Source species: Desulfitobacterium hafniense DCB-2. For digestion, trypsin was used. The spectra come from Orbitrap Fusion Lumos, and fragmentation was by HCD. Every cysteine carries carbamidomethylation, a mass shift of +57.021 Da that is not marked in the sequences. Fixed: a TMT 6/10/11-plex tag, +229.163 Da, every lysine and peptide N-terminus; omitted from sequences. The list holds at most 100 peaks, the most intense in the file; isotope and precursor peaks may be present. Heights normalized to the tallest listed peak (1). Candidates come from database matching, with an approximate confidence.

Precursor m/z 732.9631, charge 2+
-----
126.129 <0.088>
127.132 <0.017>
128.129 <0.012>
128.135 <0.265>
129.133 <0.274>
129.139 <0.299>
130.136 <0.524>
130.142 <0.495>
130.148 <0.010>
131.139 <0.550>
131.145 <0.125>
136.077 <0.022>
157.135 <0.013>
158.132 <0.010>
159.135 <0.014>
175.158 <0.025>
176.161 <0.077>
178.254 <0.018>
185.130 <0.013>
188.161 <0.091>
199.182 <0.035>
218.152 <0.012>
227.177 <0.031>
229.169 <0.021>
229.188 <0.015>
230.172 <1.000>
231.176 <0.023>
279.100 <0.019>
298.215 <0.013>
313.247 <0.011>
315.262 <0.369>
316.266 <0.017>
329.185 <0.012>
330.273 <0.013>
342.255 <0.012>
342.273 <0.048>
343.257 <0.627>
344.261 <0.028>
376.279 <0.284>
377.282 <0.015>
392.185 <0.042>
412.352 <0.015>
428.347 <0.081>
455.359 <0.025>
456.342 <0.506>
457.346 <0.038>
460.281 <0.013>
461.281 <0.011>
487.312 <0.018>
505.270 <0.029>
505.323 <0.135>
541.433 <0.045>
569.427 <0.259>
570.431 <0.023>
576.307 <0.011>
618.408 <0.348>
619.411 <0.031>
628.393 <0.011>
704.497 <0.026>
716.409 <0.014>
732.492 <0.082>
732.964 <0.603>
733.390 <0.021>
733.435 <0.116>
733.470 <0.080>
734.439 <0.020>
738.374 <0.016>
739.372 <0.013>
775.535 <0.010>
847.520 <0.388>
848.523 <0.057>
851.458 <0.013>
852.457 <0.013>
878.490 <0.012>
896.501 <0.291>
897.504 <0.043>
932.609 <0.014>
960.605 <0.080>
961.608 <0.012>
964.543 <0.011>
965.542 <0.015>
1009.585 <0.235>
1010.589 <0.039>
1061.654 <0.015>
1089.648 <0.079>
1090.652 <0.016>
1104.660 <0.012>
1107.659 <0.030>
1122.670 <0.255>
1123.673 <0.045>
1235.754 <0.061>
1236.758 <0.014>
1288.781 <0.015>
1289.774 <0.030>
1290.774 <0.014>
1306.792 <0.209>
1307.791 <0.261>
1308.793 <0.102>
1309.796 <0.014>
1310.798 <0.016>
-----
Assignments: tag reporter = 126.129 | tag reporter = 127.132 | tag reporter = 128.129 | tag reporter = 128.135 | tag reporter = 129.133 | tag reporter = 129.139 | tag reporter = 130.136 | tag reporter = 130.142 | tag reporter = 130.148 | tag reporter = 131.139 | tag reporter = 131.145 | imm Y = 136.077 | II-CO internal = 199.182 | II internal = 227.177 | cleaved tag = 230.172 | cleaved tag isotope = 231.176 | YD internal = 279.100 | a1+ = 315.262 | a1+ isotope = 316.266 | b1+ = 343.257 | b1+ isotope = 344.261 | y1+ = 376.279 | y1+ isotope = 377.282 | IYD internal = 392.185 | a2+ = 428.347 | b2+ = 456.342 | b2+ isotope = 457.346 | y2-H2O+ = 487.312 | IIYD internal = 505.270 | y2+ = 505.323 | a3+ = 541.433 | b3+ = 569.427 | b3+ isotope = 570.431 | y3+ = 618.408 | y3+ isotope = 619.411 | y4-NH3+ = 716.409 | prec++ = 732.964 | prec++ isotope = 733.470 | b5+ = 847.520 | b5+ isotope = 848.523 | y5-H2O+ = 878.490 | y5+ = 896.501 | y5+ isotope = 897.504 | a6+ = 932.609 | b6+ = 960.605 | b6+ isotope = 961.608 | y6+ = 1009.585 | y6+ isotope = 1010.589 | a7+ = 1061.654 | b7+ = 1089.648 | b7+ isotope = 1090.652 | y7-H2O+ = 1104.660 | y7+ = 1122.670 | y7+ isotope = 1123.673
Suggested sequence: IIIYDLEK (prob. 0.99)
Monoisotopic mass: 1463.9005 Da
Precursor error: +7.6 ppm
Intensity explained: 85%
Backbone bonds with an ion: 6 of 7
Source protein: Transcriptional regulator, Crp/Fnr family (Dhaf_0687, B8FVW5)